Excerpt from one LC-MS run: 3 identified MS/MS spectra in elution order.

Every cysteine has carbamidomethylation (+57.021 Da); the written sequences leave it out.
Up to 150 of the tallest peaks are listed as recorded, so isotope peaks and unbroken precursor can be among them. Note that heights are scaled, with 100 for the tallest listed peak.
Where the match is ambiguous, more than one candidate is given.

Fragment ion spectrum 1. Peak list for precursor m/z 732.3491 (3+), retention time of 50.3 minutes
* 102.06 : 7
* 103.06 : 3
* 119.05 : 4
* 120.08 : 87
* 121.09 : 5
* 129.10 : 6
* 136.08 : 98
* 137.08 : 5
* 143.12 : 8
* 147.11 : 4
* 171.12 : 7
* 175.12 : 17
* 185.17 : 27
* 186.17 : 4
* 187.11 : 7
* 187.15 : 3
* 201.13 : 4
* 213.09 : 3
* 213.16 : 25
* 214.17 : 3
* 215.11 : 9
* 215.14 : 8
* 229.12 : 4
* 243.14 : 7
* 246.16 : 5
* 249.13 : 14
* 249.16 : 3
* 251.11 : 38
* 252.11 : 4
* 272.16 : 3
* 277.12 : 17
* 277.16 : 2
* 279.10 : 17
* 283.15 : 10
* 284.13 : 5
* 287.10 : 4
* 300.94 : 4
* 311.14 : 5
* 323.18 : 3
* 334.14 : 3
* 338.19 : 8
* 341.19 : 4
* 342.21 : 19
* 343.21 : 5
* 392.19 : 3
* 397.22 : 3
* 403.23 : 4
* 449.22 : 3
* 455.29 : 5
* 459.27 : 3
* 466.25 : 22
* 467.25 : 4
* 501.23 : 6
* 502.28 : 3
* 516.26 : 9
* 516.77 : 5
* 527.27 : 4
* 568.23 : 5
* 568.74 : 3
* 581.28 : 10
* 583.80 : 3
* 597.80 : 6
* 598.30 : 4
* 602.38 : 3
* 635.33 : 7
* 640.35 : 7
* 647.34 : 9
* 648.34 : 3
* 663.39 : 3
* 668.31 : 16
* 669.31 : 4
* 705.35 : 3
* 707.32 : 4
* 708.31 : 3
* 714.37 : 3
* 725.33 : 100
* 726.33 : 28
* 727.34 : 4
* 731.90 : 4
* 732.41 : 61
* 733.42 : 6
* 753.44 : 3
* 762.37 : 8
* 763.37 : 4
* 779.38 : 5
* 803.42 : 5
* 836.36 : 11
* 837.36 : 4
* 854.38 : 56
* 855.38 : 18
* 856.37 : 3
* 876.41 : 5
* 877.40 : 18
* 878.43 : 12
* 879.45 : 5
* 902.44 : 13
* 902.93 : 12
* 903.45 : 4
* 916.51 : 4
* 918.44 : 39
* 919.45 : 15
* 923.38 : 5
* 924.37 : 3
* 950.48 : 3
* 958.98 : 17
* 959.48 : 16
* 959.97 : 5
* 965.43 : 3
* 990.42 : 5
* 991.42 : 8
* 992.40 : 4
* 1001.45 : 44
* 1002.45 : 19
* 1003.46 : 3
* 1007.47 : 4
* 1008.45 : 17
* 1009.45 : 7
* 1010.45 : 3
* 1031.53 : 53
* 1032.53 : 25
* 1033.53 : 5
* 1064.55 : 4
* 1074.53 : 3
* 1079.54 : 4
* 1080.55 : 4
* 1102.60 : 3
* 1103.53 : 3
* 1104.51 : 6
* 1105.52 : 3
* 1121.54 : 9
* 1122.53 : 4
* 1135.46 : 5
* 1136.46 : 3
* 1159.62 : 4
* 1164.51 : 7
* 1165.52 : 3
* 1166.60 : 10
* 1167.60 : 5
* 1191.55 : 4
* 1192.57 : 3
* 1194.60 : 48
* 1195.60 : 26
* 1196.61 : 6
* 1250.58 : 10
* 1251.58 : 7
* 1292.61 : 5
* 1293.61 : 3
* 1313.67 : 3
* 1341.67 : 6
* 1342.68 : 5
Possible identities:
1. DYLSRPADLYFEGSDQYR (secure)
Peak assignments: 102.06 = E immonium; 120.08 = F immonium; 121.09 = F immonium 13C; 136.08 = Y immonium; 137.08 = Y immonium 13C; 175.12 = y(1); 201.13 = int(LS); 229.12 = int(DL); 249.13 = int(FE-CO); 249.16 = int(YL-CO); 251.11 = a(2); 252.11 = a(2) 13C; 277.12 = int(FE); 277.16 = int(YL); 279.10 = b(2); 283.15 = int(YF-CO); 284.13 = int(PAD); 311.14 = int(YF); 334.14 = int(FEG); 338.19 = y(2); 392.19 = b(3); 397.22 = int(PADL); 449.22 = y(3)-NH3; 466.25 = y(3); 467.25 = y(3) 13C; 501.23 = y(8)^2+; 581.28 = y(4); 597.80 = b(10)^2+; 598.30 = b(10)^2+ 13C; 635.33 = b(5); 668.31 = y(5); 669.31 = y(5) 13C; 707.32 = y(6)-H2O; 708.31 = y(6)-NH3; 714.37 = b(6)-H2O; 725.33 = y(6); 726.33 = y(6) 13C; 727.34 = y(6) 13C2; 803.42 = b(7); 836.36 = y(7)-H2O; 837.36 = y(7)-H2O 13C; 854.38 = y(7); 855.38 = y(7) 13C; 902.44 = y(15)^2+; 902.93 = y(15)^2+ 13C; 918.44 = b(8); 919.45 = b(8) 13C; 958.98 = y(16)^2+; 959.48 = y(16)^2+ 13C; 959.97 = y(16)^2+ 13C2; 1001.45 = y(8); 1002.45 = y(8) 13C; 1003.46 = y(8) 13C2; 1031.53 = b(9); 1032.53 = b(9) 13C; 1164.51 = y(9); 1165.52 = y(9) 13C; 1166.60 = a(10); 1167.60 = a(10) 13C; 1194.60 = b(10); 1195.60 = b(10) 13C; 1196.61 = b(10) 13C2; 1313.67 = a(11); 1341.67 = b(11); 1342.68 = b(11) 13C

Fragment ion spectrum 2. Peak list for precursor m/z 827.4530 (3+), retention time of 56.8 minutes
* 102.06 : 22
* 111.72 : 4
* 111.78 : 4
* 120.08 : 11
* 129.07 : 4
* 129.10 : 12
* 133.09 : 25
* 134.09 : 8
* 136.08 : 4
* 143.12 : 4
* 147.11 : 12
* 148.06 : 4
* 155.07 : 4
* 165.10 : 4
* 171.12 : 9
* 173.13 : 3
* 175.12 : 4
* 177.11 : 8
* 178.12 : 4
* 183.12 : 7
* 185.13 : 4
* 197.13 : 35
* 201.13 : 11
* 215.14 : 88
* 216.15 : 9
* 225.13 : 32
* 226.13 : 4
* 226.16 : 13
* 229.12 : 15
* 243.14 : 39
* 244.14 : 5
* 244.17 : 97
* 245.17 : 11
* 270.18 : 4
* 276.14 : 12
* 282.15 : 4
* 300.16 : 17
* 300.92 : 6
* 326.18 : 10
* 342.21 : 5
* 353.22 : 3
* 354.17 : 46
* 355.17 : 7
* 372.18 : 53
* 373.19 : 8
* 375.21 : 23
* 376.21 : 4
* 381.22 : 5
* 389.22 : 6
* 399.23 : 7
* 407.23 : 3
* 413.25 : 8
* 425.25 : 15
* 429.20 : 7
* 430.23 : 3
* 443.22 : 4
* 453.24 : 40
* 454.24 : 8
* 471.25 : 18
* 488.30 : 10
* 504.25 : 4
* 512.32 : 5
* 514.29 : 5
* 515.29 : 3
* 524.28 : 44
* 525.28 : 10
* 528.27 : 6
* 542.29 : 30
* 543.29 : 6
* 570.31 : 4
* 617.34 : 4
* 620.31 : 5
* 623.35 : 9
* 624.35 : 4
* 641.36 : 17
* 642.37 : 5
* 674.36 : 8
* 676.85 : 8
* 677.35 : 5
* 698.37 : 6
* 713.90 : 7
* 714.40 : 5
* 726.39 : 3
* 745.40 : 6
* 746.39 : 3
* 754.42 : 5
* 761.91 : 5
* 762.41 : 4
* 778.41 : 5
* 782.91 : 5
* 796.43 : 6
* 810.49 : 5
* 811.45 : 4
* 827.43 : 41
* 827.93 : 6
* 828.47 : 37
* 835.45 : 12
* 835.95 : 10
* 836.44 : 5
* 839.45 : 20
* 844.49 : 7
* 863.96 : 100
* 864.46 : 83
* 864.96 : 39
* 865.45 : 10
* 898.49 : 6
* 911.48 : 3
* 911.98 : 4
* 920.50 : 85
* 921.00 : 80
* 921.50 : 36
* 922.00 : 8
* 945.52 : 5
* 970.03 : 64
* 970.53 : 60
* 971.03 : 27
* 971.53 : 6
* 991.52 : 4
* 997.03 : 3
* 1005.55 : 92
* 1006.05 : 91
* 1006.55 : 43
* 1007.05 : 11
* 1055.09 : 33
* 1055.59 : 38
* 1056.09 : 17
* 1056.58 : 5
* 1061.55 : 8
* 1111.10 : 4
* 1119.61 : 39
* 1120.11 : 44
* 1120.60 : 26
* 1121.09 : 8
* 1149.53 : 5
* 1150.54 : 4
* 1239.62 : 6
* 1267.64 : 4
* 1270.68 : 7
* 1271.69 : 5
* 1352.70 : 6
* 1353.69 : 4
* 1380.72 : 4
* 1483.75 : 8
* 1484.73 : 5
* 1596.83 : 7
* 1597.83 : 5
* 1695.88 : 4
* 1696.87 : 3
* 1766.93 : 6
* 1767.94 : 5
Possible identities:
1. EIEVAVLGNERPEVSLAGEIMPK (secure)
Peak assignments: 102.06 = a(1); 129.07 = int(AG); 129.10 = y(1)-H2O; 143.12 = int(VA-CO); 147.11 = y(1); 171.12 = int(VA); 173.13 = int(SL-CO); 183.12 = int(SL-H2O); 185.13 = int(LA); 201.13 = int(SL); 215.14 = a(2); 216.15 = a(2) 13C; 225.13 = b(2)-H2O; 226.13 = b(2)-H2O 13C; 226.16 = y(2)-H2O; 229.12 = int(EV); 243.14 = b(2); 244.14 = b(2) 13C; 244.17 = y(2); 245.17 = y(2) 13C; 270.18 = int(VAV); 282.15 = int(EVA-H2O); 300.16 = int(EVA); 326.18 = int(PEV); 342.21 = int(IEV); 354.17 = b(3)-H2O; 355.17 = b(3)-H2O 13C; 372.18 = b(3); 373.19 = b(3) 13C; 375.21 = y(3); 376.21 = y(3) 13C; 399.23 = int(EVAV); 413.25 = int(IEVA); 453.24 = b(4)-H2O; 454.24 = b(4)-H2O 13C; 471.25 = b(4); 488.30 = y(4); 514.29 = a(5); 515.29 = a(5) 13C; 524.28 = b(5)-H2O; 525.28 = b(5)-H2O 13C; 542.29 = b(5); 543.29 = b(5) 13C; 617.34 = y(5); 623.35 = b(6)-H2O; 624.35 = b(6)-H2O 13C; 641.36 = b(6); 642.37 = b(6) 13C; 674.36 = y(6); 713.90 = y(13)^2+; 714.40 = y(13)^2+ 13C; 745.40 = y(7); 835.45 = y(15)^2+; 835.95 = y(15)^2+ 13C; 836.44 = y(15)^2+ 13C2; 863.96 = y(16)^2+; 864.46 = y(16)^2+ 13C; 864.96 = y(16)^2+ 13C2; 865.45 = y(16)^2+ 13C3; 920.50 = y(17)^2+; 921.00 = y(17)^2+ 13C; 921.50 = y(17)^2+ 13C2; 922.00 = y(17)^2+ 13C3; 945.52 = y(9); 970.03 = y(18)^2+; 970.53 = y(18)^2+ 13C; 971.03 = y(18)^2+ 13C2; 971.53 = y(18)^2+ 13C3; 997.03 = b(19)^2+; 1005.55 = y(19)^2+; 1006.05 = y(19)^2+ 13C; 1006.55 = y(19)^2+ 13C2; 1007.05 = y(19)^2+ 13C3; 1055.09 = y(20)^2+; 1055.59 = y(20)^2+ 13C; 1056.09 = y(20)^2+ 13C2; 1119.61 = y(21)^2+; 1120.11 = y(21)^2+ 13C; 1270.68 = y(12); 1271.69 = y(12) 13C

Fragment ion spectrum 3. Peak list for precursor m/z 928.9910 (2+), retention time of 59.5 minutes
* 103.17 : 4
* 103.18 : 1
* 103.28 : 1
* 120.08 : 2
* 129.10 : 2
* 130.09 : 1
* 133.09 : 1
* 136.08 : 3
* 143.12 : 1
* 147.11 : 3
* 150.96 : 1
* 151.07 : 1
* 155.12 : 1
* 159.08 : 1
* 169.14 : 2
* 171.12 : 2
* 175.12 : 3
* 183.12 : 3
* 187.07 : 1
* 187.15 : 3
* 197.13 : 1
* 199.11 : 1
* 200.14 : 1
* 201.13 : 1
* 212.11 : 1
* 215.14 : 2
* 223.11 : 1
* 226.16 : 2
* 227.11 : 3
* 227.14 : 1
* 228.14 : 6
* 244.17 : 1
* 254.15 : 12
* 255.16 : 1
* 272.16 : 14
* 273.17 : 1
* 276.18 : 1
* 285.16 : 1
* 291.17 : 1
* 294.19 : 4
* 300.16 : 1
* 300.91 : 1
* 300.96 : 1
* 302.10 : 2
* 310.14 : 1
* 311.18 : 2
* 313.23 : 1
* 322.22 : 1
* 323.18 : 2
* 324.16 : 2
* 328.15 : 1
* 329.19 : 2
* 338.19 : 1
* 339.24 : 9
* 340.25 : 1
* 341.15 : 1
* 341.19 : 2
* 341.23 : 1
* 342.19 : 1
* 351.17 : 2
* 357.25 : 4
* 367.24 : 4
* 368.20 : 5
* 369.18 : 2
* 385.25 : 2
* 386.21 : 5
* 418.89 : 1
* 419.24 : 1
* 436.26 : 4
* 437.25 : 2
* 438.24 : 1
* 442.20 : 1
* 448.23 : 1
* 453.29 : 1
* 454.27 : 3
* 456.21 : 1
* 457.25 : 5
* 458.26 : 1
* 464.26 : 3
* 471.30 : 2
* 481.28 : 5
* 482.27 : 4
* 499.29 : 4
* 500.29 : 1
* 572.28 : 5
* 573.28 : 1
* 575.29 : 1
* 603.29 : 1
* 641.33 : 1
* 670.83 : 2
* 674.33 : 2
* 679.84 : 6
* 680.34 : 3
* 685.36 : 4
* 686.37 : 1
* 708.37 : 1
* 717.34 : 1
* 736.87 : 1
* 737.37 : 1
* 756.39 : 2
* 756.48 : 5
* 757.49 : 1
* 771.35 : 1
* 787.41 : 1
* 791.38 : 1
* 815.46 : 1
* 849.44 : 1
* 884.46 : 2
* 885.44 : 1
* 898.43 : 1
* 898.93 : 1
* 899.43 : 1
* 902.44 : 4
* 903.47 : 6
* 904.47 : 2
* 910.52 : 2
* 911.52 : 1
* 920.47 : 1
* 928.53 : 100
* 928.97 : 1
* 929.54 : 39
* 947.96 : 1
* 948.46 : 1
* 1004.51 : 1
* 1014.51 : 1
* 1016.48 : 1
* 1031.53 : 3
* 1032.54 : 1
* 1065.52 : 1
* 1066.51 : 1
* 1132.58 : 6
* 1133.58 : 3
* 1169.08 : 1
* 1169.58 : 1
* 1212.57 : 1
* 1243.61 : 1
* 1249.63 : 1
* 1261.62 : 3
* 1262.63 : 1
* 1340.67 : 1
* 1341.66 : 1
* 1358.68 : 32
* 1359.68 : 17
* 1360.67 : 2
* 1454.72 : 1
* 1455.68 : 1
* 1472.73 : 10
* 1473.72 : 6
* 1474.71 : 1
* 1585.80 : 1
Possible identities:
1. LGTINPETQFALDYFK (secure)
Peak assignments: 120.08 = F immonium; 129.10 = y(1)-H2O; 130.09 = y(1)-NH3; 136.08 = Y immonium; 143.12 = a(2); 147.11 = y(1); 159.08 = int(GT); 171.12 = b(2); 187.15 = int(TI-CO); 197.13 = int(TI-H2O); 199.11 = int(PE-CO); 200.14 = int(IN-CO); 212.11 = int(NP); 215.14 = int(TI); 227.11 = int(PE); 228.14 = int(IN); 244.17 = a(3); 254.15 = b(3)-H2O; 255.16 = b(3)-H2O 13C; 272.16 = b(3); 273.17 = b(3) 13C; 276.18 = y(2)-H2O; 294.19 = y(2); 300.16 = int(ALD); 310.14 = int(PET-H2O); 311.18 = int(TIN-H2O); 328.15 = int(PET); 329.19 = int(TIN); 341.15 = int(NPE); 357.25 = a(4); 367.24 = b(4)-H2O; 385.25 = b(4); 386.21 = int(GTIN); 442.20 = int(NPET); 457.25 = y(3); 458.26 = y(3) 13C; 471.30 = a(5); 481.28 = b(5)-H2O; 482.27 = b(5)-NH3; 499.29 = b(5); 500.29 = b(5) 13C; 572.28 = y(4); 573.28 = y(4) 13C; 603.29 = int(PETQF); 670.83 = y(11)-H2O^2+; 674.33 = int(PETQFA); 679.84 = y(11)^2+; 680.34 = y(11)^2+ 13C; 685.36 = y(5); 686.37 = y(5) 13C; 708.37 = b(7)-NH3; 736.87 = y(12)^2+; 737.37 = y(12)^2+ 13C; 903.47 = y(7); 904.47 = y(7) 13C; 920.47 = prec-NH3^2+; 1014.51 = y(8)-NH3; 1031.53 = y(8); 1032.54 = y(8) 13C; 1132.58 = y(9); 1133.58 = y(9) 13C; 1243.61 = y(10)-H2O; 1261.62 = y(10); 1262.63 = y(10) 13C; 1340.67 = y(11)-H2O; 1341.66 = y(11)-NH3; 1358.68 = y(11); 1359.68 = y(11) 13C; 1454.72 = y(12)-H2O; 1472.73 = y(12); 1473.72 = y(12) 13C

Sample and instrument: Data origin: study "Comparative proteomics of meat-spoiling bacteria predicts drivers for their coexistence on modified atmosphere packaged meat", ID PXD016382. Conditions of this sample: material: bacterial cells; medium: meat simulation medium; time: exponential growth phase. Peptides were generated by digestion with trypsin. Peptides were fragmented with HCD and the spectra were recorded on Q Exactive HF-X.